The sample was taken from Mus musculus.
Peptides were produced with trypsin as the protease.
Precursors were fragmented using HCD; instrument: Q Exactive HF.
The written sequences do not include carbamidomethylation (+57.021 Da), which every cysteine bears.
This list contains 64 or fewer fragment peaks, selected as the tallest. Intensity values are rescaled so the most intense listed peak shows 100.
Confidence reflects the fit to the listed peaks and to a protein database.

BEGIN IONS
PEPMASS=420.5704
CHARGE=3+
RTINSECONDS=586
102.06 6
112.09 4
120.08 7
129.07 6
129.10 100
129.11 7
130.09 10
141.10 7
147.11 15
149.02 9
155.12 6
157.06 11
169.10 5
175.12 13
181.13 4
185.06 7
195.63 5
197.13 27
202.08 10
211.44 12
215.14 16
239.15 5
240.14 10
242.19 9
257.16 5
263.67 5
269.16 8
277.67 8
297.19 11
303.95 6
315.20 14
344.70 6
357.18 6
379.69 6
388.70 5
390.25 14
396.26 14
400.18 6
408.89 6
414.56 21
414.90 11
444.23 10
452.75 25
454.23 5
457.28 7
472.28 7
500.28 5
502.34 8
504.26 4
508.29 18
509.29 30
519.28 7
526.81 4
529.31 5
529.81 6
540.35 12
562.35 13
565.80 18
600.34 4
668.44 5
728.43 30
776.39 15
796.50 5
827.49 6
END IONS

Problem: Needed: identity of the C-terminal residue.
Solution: That is lysine (K).

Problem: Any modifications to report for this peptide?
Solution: Modifications to report: none.

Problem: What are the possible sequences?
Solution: EILKEQESRK - 99%

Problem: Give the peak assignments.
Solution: [(102.06, "a1"), (112.09, "imm R-NH3"), (129.10, "y1-H2O"), (129.11, "imm R"), (130.09, "y1-NH3"), (147.11, "y1"), (195.63, "y3^2"), (215.14, "a2"), (379.69, "y6-H2O^2"), (388.70, "y6^2"), (390.25, "y3"), (414.90, "prec-NH3^3"), (444.23, "y7-NH3^2"), (452.75, "y7^2"), (500.28, "y8-H2O^2"), (509.29, "y8^2"), (519.28, "y4"), (776.39, "y6")]

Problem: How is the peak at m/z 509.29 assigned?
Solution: The ion y8^2 gives the peak at m/z 509.29; it corresponds to the last 8 residues (LKEQESRK), charge 2+.